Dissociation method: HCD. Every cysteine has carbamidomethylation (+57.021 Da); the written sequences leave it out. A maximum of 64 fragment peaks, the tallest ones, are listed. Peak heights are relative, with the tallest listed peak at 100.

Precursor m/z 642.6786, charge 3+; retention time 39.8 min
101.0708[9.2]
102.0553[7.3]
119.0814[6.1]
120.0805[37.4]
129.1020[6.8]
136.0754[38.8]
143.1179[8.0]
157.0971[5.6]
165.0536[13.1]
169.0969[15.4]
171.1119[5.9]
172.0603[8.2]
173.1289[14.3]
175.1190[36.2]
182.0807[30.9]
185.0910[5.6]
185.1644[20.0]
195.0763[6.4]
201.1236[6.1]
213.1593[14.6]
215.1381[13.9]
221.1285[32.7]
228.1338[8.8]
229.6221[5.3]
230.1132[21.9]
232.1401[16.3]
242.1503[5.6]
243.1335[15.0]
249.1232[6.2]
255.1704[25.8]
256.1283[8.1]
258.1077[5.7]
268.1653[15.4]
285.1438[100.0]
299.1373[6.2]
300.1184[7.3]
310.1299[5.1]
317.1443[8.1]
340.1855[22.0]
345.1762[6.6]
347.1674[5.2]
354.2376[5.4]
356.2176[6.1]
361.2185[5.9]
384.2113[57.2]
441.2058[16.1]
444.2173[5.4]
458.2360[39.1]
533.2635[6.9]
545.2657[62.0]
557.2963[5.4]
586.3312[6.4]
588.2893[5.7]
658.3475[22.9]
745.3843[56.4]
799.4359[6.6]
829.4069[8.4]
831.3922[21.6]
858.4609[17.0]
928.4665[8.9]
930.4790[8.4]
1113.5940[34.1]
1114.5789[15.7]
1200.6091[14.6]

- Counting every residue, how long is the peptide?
  18 residues long.

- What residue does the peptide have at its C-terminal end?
  It is arginine (R).

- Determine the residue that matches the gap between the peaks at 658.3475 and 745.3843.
  The gap comes to 87.0368. The residue that fits is serine (S), residue mass 87.0320.

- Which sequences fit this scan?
  [Acetyl]-EIVLTQSPGTLSLSPGER
Estimated confidence: confident

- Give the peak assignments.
  y(1) (175.12); y(4) (458.24); y(4)++ (229.62); y(5) (545.27); y(6) (658.35); y(7) (745.38); y(8) (858.46); y(11) (1113.59); y(11)++ (557.30); y(12) (1200.61); b(1) (172.06); b(2) (285.14); b(3) (384.21); y(4)-NH3 (441.21); a(3) (356.22); int. SP-CO (157.10); int. LS-CO (173.13); int. SP (185.09); int. IV-CO (185.16); int. LS (201.12); int. IV (213.16); int. LT (215.14); int. TQ (230.11); int. PGT (256.13); int. TQS (317.14); Q immonium (101.07); E immonium (102.06)

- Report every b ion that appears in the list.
  b1, b2 and b3.